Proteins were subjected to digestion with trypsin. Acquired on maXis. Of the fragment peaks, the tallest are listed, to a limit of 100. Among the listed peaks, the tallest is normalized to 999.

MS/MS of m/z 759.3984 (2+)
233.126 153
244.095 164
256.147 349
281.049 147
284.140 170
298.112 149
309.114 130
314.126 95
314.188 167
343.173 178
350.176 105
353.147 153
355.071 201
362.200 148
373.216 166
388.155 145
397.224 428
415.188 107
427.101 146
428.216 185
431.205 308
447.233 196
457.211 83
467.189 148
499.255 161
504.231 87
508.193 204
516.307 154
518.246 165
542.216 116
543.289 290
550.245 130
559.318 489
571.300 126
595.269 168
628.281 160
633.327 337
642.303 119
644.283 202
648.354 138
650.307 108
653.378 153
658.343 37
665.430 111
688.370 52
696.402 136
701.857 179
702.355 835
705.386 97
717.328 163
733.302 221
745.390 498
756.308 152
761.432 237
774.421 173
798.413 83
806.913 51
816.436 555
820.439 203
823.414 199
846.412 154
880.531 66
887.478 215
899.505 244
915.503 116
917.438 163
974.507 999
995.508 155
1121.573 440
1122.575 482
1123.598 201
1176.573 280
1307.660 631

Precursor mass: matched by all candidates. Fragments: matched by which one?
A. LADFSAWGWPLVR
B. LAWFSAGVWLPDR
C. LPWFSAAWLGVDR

Answer: C

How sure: very strong
Peak annotations: [(974.51, "y9"), (702.36, "b6"), (1307.66, "y11"), (816.44, "y7"), (745.39, "y6"), (559.32, "y5"), (1122.58, "y10 13C"), (1121.57, "y10"), (397.22, "b3"), (431.21, "int PWF"), (887.48, "y8"), (798.41, "y7-H2O")]